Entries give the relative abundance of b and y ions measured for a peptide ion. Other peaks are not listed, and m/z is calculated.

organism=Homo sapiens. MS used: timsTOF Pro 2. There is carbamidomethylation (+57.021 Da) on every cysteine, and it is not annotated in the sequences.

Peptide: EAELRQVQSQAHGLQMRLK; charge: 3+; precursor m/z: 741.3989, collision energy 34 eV
491.784	94	y8++
547.338	67	y4
845.503	100	y7
982.561	51	y8
1169.591	19	b10
1240.628	26	b11

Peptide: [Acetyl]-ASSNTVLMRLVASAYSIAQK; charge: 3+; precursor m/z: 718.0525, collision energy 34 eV
275.171	20	y2
288.119	35	b3
346.208	29	y3
355.198	20	y6++
390.716	28	y7++
402.162	38	b4
434.232	30	y8++
459.293	49	y4
469.751	24	y9++
501.755	43	b9++
503.210	62	b5
519.285	25	y10++
546.325	56	y5
558.298	49	b10++
602.278	52	b6
607.832	29	b11++
643.350	28	b12++
653.878	32	y12++
686.866	27	b13++
709.388	70	y6
715.362	23	b7
719.398	56	y13++
775.940	59	y14++
780.425	57	y7
825.474	75	y15++
846.403	16	b8
847.433	20	b16++
867.457	50	y8
875.998	38	y16++
933.019	63	y17++
938.494	100	y9
939.493	71	b18++
976.535	20	y18++
1002.504	6	b9
1003.522	6	b19++
1020.051	42	y19++
1037.563	29	y10
1115.588	32	b10
1150.647	21	y11
1214.656	20	b11
1285.693	23	b12
1306.748	31	y12
1372.725	20	b13
1443.762	17	b14

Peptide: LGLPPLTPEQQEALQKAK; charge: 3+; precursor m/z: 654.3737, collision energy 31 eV
346.245	11	y3
381.250	5	b4
458.267	21	y8++
474.303	13	y4
522.296	20	y9++
587.388	14	y5
591.386	17	b6
635.344	27	y11++
658.425	22	y6
685.867	15	y12++
692.434	13	b7
742.409	20	y13++
787.467	14	y7
790.936	22	y14++
839.462	100	y15++
896.004	15	y16++
915.526	11	y8
924.515	25	y17++
1046.588	15	b10
1269.680	7	y11
1370.727	10	y12
1374.726	7	b13
1483.812	7	y13

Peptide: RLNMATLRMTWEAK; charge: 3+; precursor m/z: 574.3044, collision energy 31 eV
218.150	17	y2
293.660	23	b5++
344.184	32	b6++
384.235	19	b3
478.777	28	b8++
515.276	18	b4
533.272	14	y4
544.297	24	b9++
568.300	47	y9++
586.313	22	b5
594.821	43	b10++
634.320	13	y5
669.339	18	y11++
687.361	11	b6
687.860	39	b11++
726.360	12	y12++
752.382	100	b12++
765.360	7	y6
787.900	66	b13++
800.445	13	b7
1034.545	2	y8
1135.593	13	y9

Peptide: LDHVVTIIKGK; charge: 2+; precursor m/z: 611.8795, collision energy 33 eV
332.229	41	y3
366.177	100	b3
445.313	24	y4
465.246	98	b4
558.397	49	y5
564.314	48	b5
659.445	67	y6
665.362	19	b6
758.513	74	y7
778.446	17	b7
857.582	86	y8
891.530	13	b8
994.641	29	y9
1019.625	30	b9
1076.646	24	b10
1109.668	21	y10

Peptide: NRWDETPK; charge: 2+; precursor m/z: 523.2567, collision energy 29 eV
244.166	33	y2
345.213	44	y3
457.231	33	b3
474.256	67	y4
572.258	51	b4
589.283	40	y5
701.300	42	b5
775.362	39	y6
802.348	100	b6

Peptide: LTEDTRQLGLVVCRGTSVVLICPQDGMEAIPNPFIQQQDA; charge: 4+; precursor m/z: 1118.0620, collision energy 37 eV
333.140	100	y3
461.199	97	y4
589.258	98	y5
702.342	81	y6
900.475	48	b16++
946.463	74	y8
957.500	45	b8
993.526	57	b18++
1060.506	64	y9
1099.602	86	b20++
1127.605	82	b10
1156.144	83	b21++
1157.559	82	y10
1236.159	79	b22++
1270.643	32	y11
1341.680	59	y12
1470.722	50	y13
1656.841	52	b30++

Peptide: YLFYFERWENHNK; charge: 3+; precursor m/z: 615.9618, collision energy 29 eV
261.156	17	y2
277.155	21	b2
512.258	18	y4
556.765	2	y8++
630.299	38	y9++
641.300	14	y5
711.831	60	y10++
785.365	100	y11++
827.379	14	y6
841.907	69	y12++
850.386	21	b12++